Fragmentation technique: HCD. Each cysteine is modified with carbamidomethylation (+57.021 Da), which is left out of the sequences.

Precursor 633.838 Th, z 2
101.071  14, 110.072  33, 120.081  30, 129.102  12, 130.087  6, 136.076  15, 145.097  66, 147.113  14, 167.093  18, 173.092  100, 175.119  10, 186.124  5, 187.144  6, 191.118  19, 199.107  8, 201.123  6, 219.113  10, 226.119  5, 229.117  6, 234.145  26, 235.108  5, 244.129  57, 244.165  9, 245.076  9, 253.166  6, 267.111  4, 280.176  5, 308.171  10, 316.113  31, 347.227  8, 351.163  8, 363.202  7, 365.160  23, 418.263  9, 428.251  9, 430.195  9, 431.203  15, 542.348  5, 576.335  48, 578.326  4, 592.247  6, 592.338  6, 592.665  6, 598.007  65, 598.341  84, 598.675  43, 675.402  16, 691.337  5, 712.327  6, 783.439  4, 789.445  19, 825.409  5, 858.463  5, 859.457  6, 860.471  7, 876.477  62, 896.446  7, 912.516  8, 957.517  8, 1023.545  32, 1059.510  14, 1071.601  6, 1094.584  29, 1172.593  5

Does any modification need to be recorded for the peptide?
None to report.

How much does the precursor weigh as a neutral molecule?
1265.661 Da, found by subtracting 1.00728 from the m/z and multiplying the difference by 2.

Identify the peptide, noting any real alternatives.
1. TAAFSNVGTAISK, near certain, 99%

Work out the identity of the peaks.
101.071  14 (none), 110.072  33 (none), 120.081  30 (imm(F)), 129.102  12 (y1-H2O), 130.087  6 (y1-NH3), 136.076  15 (none), 145.097  66 (a2), 147.113  14 (y1), 167.093  18 (none), 173.092  100 (b2), 175.119  10 (none), 186.124  5 (none), 187.144  6 (none), 191.118  19 (int(AF-CO)), 199.107  8 (none), 201.123  6 (int(IS)), 219.113  10 (int(AF)), 226.119  5 (b3-H2O), 229.117  6 (none), 234.145  26 (y2), 235.108  5 (int(FS)), 244.129  57 (b3), 244.165  9 (none), 245.076  9 (none), 253.166  6 (none), 267.111  4 (none), 280.176  5 (none), 308.171  10 (none), 316.113  31 (none), 347.227  8 (y3), 351.163  8 (none), 363.202  7 (none), 365.160  23 (none), 418.263  9 (y4), 428.251  9 (none), 430.195  9 (none), 431.203  15 (none), 542.348  5 (none), 576.335  48 (y6), 578.326  4 (none), 592.247  6 (none), 592.338  6 (none), 592.665  6 (none), 598.007  65 (none), 598.341  84 (none), 598.675  43 (none), 675.402  16 (y7), 691.337  5 (b7), 712.327  6 (none), 783.439  4 (none), 789.445  19 (y8), 825.409  5 (none), 858.463  5 (y9-H2O), 859.457  6 (y9-NH3), 860.471  7 (none), 876.477  62 (y9), 896.446  7 (none), 912.516  8 (none), 957.517  8 (none), 1023.545  32 (y10), 1059.510  14 (none), 1071.601  6 (none), 1094.584  29 (y11), 1172.593  5 (none)

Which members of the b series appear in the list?
b2, b3 and b7.

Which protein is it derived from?
Tumor protein D53 (TPD52L1, Q16890), residues 111 to 123.